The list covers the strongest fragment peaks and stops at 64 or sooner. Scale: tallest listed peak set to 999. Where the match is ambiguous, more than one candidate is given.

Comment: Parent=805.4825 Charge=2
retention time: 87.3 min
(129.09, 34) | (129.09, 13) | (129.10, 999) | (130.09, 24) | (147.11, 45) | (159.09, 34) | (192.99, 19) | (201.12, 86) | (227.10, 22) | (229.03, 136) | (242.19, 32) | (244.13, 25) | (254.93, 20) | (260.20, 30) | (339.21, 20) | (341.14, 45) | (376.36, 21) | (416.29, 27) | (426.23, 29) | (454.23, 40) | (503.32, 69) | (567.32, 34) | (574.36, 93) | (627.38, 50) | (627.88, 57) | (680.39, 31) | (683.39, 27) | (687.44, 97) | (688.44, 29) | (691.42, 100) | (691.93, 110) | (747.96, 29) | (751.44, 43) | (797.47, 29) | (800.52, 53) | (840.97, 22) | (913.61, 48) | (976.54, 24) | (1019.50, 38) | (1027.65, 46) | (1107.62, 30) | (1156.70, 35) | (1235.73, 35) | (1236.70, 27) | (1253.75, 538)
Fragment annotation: y1-18 (129.10); y1-17 (130.09); y1 (147.11); a2 (201.12); int PE (227.10); y2-18 (242.19); int SK(fo) (244.13); y2 (260.20); b3-18 (339.21); int PEN (341.14); y3 (416.29); int PENL (454.23); y4 (503.32); int PENLL (567.32); y5 (574.36); y11^2 (627.38); y11^2 13C (627.88); int PENLLL (680.39); y6 (687.44); y12^2 (691.42); y12^2 13C (691.93); y13^2 (747.96); y7 (800.52); y8 (913.61); y9 (1027.65); y10 (1156.70); y11-18 (1235.73); y11 (1253.75)
What it could be:
1. DLKPENLLLASK(fo)LK	75%
2. DLKPENLLLAS(fo)KLK	15%
Observed mass: 1608.950 Da

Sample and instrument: Organism(s): Homo sapiens. Experimental condition: material: frontal cortex; clinical group: Alzheimer's disease. The digestion used trypsin. Acquired on Orbitrap Eclipse with HCD.